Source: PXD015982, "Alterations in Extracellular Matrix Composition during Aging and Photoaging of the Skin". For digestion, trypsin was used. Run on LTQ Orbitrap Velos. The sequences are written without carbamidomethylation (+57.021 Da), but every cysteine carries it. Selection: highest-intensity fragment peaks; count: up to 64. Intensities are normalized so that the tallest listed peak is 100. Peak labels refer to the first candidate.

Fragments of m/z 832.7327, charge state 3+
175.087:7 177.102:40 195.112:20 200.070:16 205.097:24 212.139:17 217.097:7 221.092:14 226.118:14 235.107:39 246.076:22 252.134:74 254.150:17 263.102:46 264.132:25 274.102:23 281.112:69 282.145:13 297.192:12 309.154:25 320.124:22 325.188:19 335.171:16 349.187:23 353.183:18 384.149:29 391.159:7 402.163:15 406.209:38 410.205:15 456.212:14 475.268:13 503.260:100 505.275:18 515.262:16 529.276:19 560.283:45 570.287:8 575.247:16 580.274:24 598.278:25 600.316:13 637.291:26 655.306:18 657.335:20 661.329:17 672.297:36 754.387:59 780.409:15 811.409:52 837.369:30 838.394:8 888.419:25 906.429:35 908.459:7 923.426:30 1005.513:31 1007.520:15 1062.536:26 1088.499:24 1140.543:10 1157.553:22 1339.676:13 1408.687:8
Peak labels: 503.260 is internal PPGPPG, 252.134 is internal GPP, 281.112 is y2, 263.102 is y2-H2O, 406.209 is internal PGPPG, 906.429 is b11, 837.369 is y8, 384.149 is b5-H2O, 637.291 is b8-H2O, 309.154 is internal GPPG, 264.132 is internal PPS-H2O, 888.419 is b11-H2O, 598.278 is b7, 580.274 is b7-H2O, 1088.499 is y11, 349.187 is internal PPGP, 274.102 is b3, 320.124 is internal GFD, 1157.553 is b14, 325.188 is internal AGPV, 353.183 is internal PPSA, 655.306 is b8, 505.275 is internal PVGPPG, 254.150 is internal GPV, 575.247 is internal PSAGFD, 410.205 is internal PPSAG, 402.163 is b5, 226.118 is internal AGP, 282.145 is internal PPS, 570.287 is a7, 1408.687 is b17, 391.159 is internal AGFD
Best match: TGDAGPVGPPGPPGPPGPPGPPSAGFDF - 90%
Modifications: none | Chemical formula: C115H162N28O35 | Calculated mass: 2495.1757 Da | Precursor mass error: +0.2 ppm | Cleavages seen: 9 of 27 | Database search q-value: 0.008 | Termini: one end was not made by the enzyme